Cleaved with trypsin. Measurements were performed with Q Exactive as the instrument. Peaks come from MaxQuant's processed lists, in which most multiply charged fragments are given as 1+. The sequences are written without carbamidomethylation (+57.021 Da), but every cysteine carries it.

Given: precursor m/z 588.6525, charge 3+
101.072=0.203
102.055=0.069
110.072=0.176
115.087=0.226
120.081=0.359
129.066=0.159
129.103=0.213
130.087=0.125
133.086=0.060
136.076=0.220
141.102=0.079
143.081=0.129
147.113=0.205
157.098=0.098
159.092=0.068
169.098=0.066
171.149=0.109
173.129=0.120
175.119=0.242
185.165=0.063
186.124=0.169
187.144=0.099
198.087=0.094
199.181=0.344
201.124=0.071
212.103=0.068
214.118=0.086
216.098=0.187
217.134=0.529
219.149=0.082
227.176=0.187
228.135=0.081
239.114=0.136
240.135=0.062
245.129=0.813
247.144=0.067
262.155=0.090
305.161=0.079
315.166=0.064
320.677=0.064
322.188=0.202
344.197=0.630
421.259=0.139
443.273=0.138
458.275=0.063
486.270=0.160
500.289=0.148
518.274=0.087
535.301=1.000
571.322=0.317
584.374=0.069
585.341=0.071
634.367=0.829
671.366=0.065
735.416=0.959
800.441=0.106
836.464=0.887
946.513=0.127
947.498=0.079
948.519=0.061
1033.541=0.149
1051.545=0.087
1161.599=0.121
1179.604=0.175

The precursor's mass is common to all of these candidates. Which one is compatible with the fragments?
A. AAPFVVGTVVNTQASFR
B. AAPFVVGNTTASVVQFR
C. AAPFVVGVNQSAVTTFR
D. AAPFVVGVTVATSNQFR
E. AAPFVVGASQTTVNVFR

Which one? E, AAPFVVGASQTTVNVFR.

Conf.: 99%
Explained peaks: [(175.119, "y1"), (322.188, "y2"), (421.259, "y3"), (535.301, "y4"), (634.367, "y5"), (735.416, "y6"), (836.464, "y7"), (1051.545, "y9"), (1179.604, "y11"), (143.081, "b2"), (240.135, "b3"), (486.270, "b5"), (585.341, "b6"), (800.441, "b9"), (305.161, "y2-NH3"), (518.274, "y4-NH3"), (946.513, "y8-H2O"), (947.498, "y8-NH3"), (1033.541, "y9-H2O"), (1161.599, "y11-H2O"), (115.087, "a2"), (458.275, "a5"), (129.066, "internal GA"), (129.103, "internal VG-CO"), (141.102, "internal AP-CO"), (157.098, "internal VG"), (169.098, "internal AP"), (173.129, "internal TV-CO"), (186.124, "internal VN-CO"), (198.087, "internal SQ-H2O"), (201.124, "internal TV"), (214.118, "internal VN"), (216.098, "internal SQ"), (217.134, "internal PF-CO"), (219.149, "internal FV-CO"), (228.135, "internal VGA"), (245.129, "internal PF"), (247.144, "internal FV"), (315.166, "internal TVN"), (344.197, "internal PFV"), (500.289, "internal PFVVG"), (571.322, "internal PFVVGA"), (101.072, "imm. Q"), (120.081, "imm. F")]